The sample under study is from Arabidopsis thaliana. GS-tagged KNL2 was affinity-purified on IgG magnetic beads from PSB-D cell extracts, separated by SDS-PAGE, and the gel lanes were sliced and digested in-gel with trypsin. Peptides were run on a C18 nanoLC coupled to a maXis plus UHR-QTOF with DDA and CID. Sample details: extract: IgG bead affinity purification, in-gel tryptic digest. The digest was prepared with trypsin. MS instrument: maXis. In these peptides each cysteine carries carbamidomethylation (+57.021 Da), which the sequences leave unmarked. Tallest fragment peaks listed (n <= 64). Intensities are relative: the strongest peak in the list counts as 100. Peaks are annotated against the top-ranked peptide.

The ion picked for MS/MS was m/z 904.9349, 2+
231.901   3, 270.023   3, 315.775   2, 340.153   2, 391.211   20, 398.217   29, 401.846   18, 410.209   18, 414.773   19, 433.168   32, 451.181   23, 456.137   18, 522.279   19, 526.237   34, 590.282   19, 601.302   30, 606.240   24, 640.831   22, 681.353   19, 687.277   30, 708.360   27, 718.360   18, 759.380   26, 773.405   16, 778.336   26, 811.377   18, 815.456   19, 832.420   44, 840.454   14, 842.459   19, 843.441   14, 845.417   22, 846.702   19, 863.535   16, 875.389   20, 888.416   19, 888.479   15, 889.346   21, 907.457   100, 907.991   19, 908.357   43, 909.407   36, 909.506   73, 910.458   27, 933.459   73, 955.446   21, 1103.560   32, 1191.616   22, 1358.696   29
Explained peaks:
m/z 433.17: b4-H2O
m/z 451.18: b4
m/z 708.36: y14 2+
m/z 718.36: y6
m/z 832.42: y7
m/z 933.46: y8
m/z 1103.56: y10
m/z 1358.70: y13
Best hit: EYTGPASAVTNNTIQDK
Match probability: 90%
Elemental formula: C76H121N21O30 | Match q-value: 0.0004 | Source protein: (thale cress) hypothetical protein (AT9943_LOCUS14297, A0A7G2EW36) | Location: 20-36 | Observed mass: 1807.855 Da | Order not shown by the fragments: E1-T3, P5-S7, A8-V9, N12-K17